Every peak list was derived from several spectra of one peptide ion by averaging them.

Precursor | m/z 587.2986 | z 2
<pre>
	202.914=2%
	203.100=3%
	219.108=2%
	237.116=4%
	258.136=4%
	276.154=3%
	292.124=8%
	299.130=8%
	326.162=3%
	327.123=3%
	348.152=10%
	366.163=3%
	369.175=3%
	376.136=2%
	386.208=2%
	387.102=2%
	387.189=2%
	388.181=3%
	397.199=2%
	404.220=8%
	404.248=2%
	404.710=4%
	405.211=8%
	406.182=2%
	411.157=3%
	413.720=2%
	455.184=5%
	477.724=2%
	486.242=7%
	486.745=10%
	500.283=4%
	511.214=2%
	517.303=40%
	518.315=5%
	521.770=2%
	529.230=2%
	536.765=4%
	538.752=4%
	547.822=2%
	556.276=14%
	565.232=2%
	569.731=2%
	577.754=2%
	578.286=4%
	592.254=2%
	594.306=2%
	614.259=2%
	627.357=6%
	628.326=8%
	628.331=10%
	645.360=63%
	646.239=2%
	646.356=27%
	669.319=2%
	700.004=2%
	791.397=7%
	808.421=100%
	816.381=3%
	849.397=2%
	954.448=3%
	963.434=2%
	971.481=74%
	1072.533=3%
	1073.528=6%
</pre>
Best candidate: TTYYQLQTR
Conf.: 99%
PTMs: none
Molecular formula: C52H80N14O17
Share of listed intensity explained: 78%
Matched peaks:
808.421	y6
971.481	y7
645.360	y5
517.303	y4
646.356	y5 isotope
348.152	b3-H2O
628.331	y5-NH3
404.220	y3
405.211	internal YQL
292.124	internal YQ
791.397	y6-NH3
486.242	y7 2+
627.357	y5-H2O
455.184	internal YYQ
518.315	y4 isotope
536.765	y8 2+
578.286	precursor-H2O 2+
404.710	y6 2+
500.283	y4-NH3
203.100	b2
1072.533	y8
366.163	b3
954.448	y7-NH3
511.214	b4-H2O
529.230	b4
386.208	y3-H2O
477.724	y7-NH3 2+
387.189	y3-NH3

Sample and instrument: The sample originates from Zea mays. Precursors were fragmented using CID.